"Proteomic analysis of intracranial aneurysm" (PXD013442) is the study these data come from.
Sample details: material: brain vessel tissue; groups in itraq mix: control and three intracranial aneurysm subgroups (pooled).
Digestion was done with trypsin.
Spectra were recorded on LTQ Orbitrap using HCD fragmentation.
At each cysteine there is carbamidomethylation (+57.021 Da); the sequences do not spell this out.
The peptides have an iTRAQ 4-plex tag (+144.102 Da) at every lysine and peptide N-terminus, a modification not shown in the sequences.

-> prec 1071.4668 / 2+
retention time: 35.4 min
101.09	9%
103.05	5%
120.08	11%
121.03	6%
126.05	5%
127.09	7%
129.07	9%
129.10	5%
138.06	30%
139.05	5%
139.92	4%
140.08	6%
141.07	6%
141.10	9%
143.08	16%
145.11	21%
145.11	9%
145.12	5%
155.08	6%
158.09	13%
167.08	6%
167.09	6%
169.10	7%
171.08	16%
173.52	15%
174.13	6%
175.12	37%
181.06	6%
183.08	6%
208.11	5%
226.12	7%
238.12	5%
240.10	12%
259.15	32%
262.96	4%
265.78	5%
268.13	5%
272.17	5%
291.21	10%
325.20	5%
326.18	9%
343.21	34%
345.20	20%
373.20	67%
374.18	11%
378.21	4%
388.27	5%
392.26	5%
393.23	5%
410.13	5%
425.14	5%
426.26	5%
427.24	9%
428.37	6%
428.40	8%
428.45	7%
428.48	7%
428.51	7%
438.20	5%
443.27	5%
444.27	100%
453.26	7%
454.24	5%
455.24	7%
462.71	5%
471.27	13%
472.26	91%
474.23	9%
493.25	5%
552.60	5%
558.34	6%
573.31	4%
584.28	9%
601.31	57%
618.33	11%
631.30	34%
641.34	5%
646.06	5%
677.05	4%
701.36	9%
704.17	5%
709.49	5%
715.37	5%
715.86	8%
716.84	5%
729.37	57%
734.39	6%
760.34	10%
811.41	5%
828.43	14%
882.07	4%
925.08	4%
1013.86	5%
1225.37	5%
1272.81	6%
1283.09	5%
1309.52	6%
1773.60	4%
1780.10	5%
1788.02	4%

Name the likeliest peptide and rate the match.
NNVEQVCCSFECQPAR
Estimated probability: 0.99

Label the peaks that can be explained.
175.12	y1
343.21	y3
471.27	y4
631.30	y5
760.34	y6
259.15	b1
373.20	b2
472.26	b3
601.31	b4
729.37	b5
828.43	b6
158.09	y1-NH3
325.20	y3-H2O
326.18	y3-NH3
453.26	y4-H2O
454.24	y4-NH3
455.24	b3-NH3
584.28	b4-NH3
811.41	b6-NH3
345.20	a2
444.27	a3
573.31	a4
141.10	int PA-CO
169.10	int PA
226.12	int QP
120.08	immonium F

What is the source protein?
Collagen alpha-1(VI) chain (COL6A1, P12109), residues 241 to 256.